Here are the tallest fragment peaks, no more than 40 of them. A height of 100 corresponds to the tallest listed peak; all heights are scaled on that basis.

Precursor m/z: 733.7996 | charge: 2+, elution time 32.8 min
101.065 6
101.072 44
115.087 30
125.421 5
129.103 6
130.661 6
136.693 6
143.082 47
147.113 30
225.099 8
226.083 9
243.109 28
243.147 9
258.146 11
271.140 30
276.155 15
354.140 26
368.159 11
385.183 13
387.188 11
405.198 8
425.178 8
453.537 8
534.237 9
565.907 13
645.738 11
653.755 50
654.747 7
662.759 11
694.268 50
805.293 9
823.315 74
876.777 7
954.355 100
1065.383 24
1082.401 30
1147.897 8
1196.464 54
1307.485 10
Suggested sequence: AAQNQMEC(cam)EEEK 0.99
Mods: carbamidomethylation on C8
Molecular formula: C56H91N17O25S2
Calculated mass: 1465.5813 Da
Mass error: +2.3 ppm
Intensity explained: 80%
Protein match: FYVE, RhoGEF and PH domain-containing protein 4 (FGD4, Q96M96)
Location: 95-106
Species: Homo sapiens
Measured neutral mass: 1465.585 Da
Peak assignments:
101.072 immonium Q
115.087 a2
129.103 y1-H2O
143.082 b2
147.113 y1
243.109 int QN
243.147 a3
258.146 y2-H2O
271.140 b3
276.155 y2
368.159 b4-NH3
385.183 b4
387.188 y3-H2O
405.198 y3
534.237 y4
653.755 y10-H2O^2+
662.759 y10^2+
694.268 y5
823.315 y6
954.355 y7
1065.383 y8-NH3
1196.464 y9
1307.485 y10-NH3

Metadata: Species: Homo sapiens. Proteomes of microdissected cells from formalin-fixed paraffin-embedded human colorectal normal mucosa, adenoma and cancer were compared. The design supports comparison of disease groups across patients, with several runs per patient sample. Conditions of this sample: material: colorectal tissue, microdissected cells (FFPE); clinical group: adenoma. Fragmentation by HCD.